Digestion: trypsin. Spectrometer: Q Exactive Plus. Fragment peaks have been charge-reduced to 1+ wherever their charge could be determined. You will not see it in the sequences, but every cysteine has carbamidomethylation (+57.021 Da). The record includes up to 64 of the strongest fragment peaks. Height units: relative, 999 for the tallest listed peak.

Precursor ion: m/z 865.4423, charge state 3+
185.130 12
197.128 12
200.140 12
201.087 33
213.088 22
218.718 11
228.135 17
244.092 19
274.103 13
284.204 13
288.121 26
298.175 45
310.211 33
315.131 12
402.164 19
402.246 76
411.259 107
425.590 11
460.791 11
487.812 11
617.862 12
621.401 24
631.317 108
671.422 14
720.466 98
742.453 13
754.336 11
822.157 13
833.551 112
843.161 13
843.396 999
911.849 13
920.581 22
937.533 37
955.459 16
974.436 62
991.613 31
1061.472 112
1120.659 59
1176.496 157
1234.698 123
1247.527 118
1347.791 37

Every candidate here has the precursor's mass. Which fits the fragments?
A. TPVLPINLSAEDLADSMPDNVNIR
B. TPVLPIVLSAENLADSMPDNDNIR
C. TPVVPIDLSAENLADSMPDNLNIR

(B)
Matched fragment ions of the b and y series: 4 for A, 17 for B and 2 for C.

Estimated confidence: 99%
Assignments: 402.246 -> y3, 631.317 -> y5, 843.396 -> y7, 974.436 -> y8, 1061.472 -> y9, 1176.496 -> y10, 1247.527 -> y11, 298.175 -> b3, 411.259 -> b4, 621.401 -> b6, 720.466 -> b7, 833.551 -> b8, 920.581 -> b9, 991.613 -> b10, 1120.659 -> b11, 1234.698 -> b12, 1347.791 -> b13, 185.130 -> int. LA, 197.128 -> int. PV, 200.140 -> int. NL-CO, 201.087 -> int. AE, 213.088 -> int. PD, 228.135 -> int. NL, 244.092 -> int. EN, 274.103 -> int. ADS, 288.121 -> int. SAE, 310.211 -> int. PVL, 315.131 -> int. AEN, 402.164 -> int. SAEN